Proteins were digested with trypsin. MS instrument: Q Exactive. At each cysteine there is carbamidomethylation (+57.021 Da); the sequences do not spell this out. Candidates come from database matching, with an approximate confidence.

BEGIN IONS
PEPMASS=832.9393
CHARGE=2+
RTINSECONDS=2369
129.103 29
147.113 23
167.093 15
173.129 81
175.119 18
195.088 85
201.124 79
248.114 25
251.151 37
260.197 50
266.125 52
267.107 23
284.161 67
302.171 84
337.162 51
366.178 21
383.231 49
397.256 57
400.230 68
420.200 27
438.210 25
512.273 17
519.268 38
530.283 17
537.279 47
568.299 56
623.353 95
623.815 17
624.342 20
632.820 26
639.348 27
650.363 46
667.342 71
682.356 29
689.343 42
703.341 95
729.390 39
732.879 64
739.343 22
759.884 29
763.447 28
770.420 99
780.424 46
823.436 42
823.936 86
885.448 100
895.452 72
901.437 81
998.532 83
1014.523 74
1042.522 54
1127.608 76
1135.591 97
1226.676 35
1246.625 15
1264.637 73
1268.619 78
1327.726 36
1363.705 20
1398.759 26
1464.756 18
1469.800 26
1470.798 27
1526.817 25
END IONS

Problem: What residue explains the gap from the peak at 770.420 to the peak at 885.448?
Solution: The observed gap, 115.028, agrees with the residue mass of aspartate (D), 115.027.

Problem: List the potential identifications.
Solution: {"SLTVEHIDFPEHLK": "99%"}

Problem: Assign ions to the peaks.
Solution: 885.45 is y7, 770.42 is y6, 1135.59 is y9, 623.35 is y5, 703.34 is b12^2, 823.94 is p-H2O^2, 302.17 is b3, 998.53 is y8, 173.13 is a2, 201.12 is b2, 1268.62 is b11, 1014.52 is a9, 1264.64 is y10, 895.45 is b8, 667.34 is b6, 284.16 is b3-H2O, 732.88 is y12^2, 397.26 is y3, 568.30 is y9^2, 1042.52 is b9, 260.20 is y2, 383.23 is b4-H2O, 780.42 is b7, 251.15 is internal HI, 759.88 is b13^2, 129.10 is y1-H2O, 682.36 is y11^2, 639.35 is a6, 632.82 is y10^2, 147.11 is y1, 267.11 is internal EH, 366.18 is internal VEH, 1363.71 is y11, 1464.76 is y12, 623.82 is y10-H2O^2, 530.28 is b5, 512.27 is b5-H2O, 1246.63 is y10-H2O